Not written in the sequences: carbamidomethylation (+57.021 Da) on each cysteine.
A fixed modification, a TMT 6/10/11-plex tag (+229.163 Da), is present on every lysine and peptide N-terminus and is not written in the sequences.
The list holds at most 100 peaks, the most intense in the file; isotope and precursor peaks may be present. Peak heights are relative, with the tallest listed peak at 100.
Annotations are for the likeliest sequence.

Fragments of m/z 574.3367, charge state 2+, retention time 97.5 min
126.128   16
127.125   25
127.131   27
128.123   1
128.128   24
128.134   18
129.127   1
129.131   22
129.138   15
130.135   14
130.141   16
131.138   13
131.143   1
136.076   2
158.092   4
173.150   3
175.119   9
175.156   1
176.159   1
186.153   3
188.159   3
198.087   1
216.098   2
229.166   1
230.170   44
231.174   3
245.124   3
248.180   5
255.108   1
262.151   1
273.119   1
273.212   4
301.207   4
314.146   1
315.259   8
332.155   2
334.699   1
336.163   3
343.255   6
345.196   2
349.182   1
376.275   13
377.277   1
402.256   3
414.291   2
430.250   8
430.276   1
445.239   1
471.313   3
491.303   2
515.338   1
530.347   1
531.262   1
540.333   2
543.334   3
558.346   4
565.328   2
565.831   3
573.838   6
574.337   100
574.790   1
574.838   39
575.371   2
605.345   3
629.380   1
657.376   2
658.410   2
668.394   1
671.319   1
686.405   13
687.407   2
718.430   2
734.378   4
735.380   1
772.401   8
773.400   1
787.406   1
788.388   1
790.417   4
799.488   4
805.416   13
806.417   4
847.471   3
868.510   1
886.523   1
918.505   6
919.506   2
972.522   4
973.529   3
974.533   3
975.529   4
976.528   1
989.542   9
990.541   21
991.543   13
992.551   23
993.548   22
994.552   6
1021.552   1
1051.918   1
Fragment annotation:
175.119: y1 +R
262.151: y2 +S
349.182: y3 +S
734.378: y7
805.416: y8 +A
343.255: b1 +I
414.291: b2 +A
471.313: b3 +G
558.346: b4 +S
686.405: b5 +Q
799.488: b6 +L
886.523: b7 +S
158.092: y1-NH3
245.124: y2-NH3
332.155: y3-NH3
445.239: y4-NH3
787.406: y8-H2O
788.388: y8-NH3
540.333: b4-H2O
668.394: b5-H2O
868.510: b7-H2O
315.259: a1
530.347: a4
658.410: a5
565.328: precursor-H2O++
574.337: precursor++
198.087: int(AGS-H2O)
216.098: int(AGS)
255.108: int(GSQ-H2O)
273.119: int(GSQ)
230.170: tag ion
126.128: tag reporter
127.125: tag reporter
127.131: tag reporter
128.123: tag reporter
128.128: tag reporter
128.134: tag reporter
129.127: tag reporter
129.131: tag reporter
129.138: tag reporter
130.135: tag reporter
130.141: tag reporter
131.138: tag reporter
131.143: tag reporter
231.174: tag ion isotope
574.838: precursor++ isotope
687.407: b5 isotope
735.380: y7 isotope
806.417: y8 isotope
Ranking:
#1 IAGSQLSSR (prob. 99%)
Modified residues: only the fixed ones
Intensity explained: 69%
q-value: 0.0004
Protein: Integrin alpha-X (ITGAX, P20702)
Protein positions: 572-580
Taxon: Homo sapiens
Order not shown by the fragments: none

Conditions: The material is from Homo sapiens. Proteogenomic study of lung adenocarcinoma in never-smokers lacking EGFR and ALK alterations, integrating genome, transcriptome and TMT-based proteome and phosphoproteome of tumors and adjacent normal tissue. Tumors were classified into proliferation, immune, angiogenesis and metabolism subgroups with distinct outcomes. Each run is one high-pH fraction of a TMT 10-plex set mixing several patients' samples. The sample: material: lung tissue; clinical group: never-smoker lung adenocarcinoma without EGFR or ALK alteration; extract: tryptic peptides, high-pH reversed-phase fraction, global proteome; fraction: 24. The digesting enzyme was trypsin. Instrument used: Q Exactive. Fragmentation used: HCD.